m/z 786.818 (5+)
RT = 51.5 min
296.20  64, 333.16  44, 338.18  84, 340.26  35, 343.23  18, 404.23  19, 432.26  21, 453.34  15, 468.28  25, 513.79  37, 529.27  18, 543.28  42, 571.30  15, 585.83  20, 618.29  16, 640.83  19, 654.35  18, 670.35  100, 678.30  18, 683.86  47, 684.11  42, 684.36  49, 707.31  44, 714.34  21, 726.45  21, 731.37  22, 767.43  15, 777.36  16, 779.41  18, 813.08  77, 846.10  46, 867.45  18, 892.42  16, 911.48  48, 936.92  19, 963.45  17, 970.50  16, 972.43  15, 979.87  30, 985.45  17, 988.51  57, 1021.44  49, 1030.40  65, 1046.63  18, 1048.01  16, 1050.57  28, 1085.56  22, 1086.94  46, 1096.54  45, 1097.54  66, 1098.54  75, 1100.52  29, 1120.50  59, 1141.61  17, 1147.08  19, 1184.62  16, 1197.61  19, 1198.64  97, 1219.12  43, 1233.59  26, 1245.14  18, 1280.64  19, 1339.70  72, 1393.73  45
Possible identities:
1. FANVDAIKEPIPVVPTIHYQMGGIPTN(deam)YHGQVVVPK - 0.90
Mods: deamidation on N27; Chemical formula: C182H281N45O50S; Explained intensity: 43%; Cleavages seen: 14 of 35; Organism: Cupriavidus necator; Stretches of unproven order: F1-N3, V4-A6, K8-E9, P12-V13, P15-I24, P25-T26, G30-V33, V34-K36
Annotation: 343.23 y3 +VPK, 726.45 y7, 432.26 y8^2+ +H, 513.79 y9^2+ +Y, 1141.61 y10 +N(deam), 571.30 y10^2+, 1339.70 y12 +PT, 670.35 y12^2+, 1219.12 y22^2+, 813.08 y22^3+, 846.10 y23^3+ +V, 911.48 y25^3+ +PV, 333.16 b3 +FAN, 618.29 b6 +VDA, 731.37 b7 +I, 988.51 b9 +KE, 1085.56 b10 +P, 543.28 b10^2+, 1198.64 b11 +I, 714.34 b7-NH3, 970.50 b9-H2O, 296.20 int(PVV), 468.28 int(IKEP)

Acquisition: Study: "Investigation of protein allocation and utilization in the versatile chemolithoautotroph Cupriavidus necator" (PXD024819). The material is from Cupriavidus necator H16. Sample conditions: strain: H16 (DSM 428); genome: GCA_000009285.2; material: whole cells; setting: chemostat steady state; medium: minimal medium, ammonium limitation (fructose carbon source); dilution rate: 0.20 per hour. The enzyme used for digestion was trypsin. Fragmentation: HCD; instrument: Q Exactive HF.